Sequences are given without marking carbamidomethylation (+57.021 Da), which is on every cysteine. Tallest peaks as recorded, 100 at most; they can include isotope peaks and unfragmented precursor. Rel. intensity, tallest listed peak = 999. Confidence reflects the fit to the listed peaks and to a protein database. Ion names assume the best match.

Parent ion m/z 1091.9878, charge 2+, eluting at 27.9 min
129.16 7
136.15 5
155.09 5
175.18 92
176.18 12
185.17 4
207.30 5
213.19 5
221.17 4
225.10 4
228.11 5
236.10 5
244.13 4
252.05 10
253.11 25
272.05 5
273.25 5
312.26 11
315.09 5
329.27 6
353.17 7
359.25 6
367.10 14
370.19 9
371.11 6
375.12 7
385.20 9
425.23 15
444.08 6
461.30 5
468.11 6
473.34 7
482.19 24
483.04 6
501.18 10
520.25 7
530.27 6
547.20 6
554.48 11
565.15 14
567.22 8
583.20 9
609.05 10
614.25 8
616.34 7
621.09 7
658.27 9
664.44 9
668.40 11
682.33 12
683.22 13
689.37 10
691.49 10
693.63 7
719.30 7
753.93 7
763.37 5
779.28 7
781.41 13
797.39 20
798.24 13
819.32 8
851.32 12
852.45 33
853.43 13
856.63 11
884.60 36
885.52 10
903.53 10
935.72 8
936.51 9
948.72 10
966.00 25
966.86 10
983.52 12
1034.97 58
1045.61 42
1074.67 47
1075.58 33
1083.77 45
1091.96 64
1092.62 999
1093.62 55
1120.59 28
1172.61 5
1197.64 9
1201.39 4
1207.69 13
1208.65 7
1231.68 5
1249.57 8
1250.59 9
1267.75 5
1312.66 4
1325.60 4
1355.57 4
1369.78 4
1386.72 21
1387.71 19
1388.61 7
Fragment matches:
175.18	y1 +R
312.26	y2 +H
425.23	y3 +I
668.40	y5 +NE
781.41	y6 +L
852.45	y7 +A
983.52	y8 +M
1120.59	y9 +H
1249.57	y10 +E
1386.72	y11 +H
966.00	y16++
1034.97	y17++ +H
253.11	b2 +DH
367.10	b3 +N
482.19	b4 +D
583.20	b5 +T
682.33	b6 +V
797.39	b7 +D
936.51	b16++
763.37	y6-H2O
1231.68	y10-H2O
236.10	b2-NH3
565.15	b5-H2O
779.28	b7-H2O
225.10	a2
483.04	b4 isotope
798.24	b7 isotope
853.43	y7 isotope
1387.71	y11 isotope
Peptide: DHNDTVDHEHMALNEIHR
ID confidence: secure
Chemical formula: C89H135N31O32S; Calculated mass: 2181.9610 Da; Matched intensity: 23%; Backbone bonds with an ion: 16 of 17; Order not fixed by the main ion series: N14-E15

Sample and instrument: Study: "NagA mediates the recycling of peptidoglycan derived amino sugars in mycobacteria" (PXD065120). The biological source of the sample is Mycolicibacterium smegmatis. Sample details: material: whole cells; medium: Middlebrook 7H9; time: mid-exponential phase (OD600 0.8); genotype: wild type. The proteins were cleaved with trypsin. MS/MS acquired on Orbitrap Fusion. The fragment scans are low resolution (about ±0.5 m/z).